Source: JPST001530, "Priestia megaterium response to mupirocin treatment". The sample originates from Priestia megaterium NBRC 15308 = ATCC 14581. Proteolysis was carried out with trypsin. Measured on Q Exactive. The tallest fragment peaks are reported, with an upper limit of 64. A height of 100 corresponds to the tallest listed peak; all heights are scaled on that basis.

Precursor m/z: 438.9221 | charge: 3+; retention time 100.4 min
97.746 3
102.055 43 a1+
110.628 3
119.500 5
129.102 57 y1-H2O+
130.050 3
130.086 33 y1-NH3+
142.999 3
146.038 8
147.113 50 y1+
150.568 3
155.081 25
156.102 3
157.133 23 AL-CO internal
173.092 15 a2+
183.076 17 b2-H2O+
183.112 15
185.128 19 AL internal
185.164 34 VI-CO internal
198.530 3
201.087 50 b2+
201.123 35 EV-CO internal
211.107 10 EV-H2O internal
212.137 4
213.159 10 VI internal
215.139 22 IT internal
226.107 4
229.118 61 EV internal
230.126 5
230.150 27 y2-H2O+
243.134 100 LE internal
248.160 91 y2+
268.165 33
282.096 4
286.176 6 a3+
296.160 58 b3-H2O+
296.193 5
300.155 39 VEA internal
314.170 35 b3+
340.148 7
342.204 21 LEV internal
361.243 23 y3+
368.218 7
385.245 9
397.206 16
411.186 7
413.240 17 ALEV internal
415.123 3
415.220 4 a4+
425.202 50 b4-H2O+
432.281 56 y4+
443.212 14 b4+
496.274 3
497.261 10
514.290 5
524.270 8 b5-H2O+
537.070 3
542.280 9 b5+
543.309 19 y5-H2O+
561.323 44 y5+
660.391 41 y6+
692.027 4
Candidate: EALEVIVEAITK 99%
Modifications: none
Molecular formula: C59H103N13O20
Theoretical neutral mass: 1313.7442 Da
Error: +0.2 ppm
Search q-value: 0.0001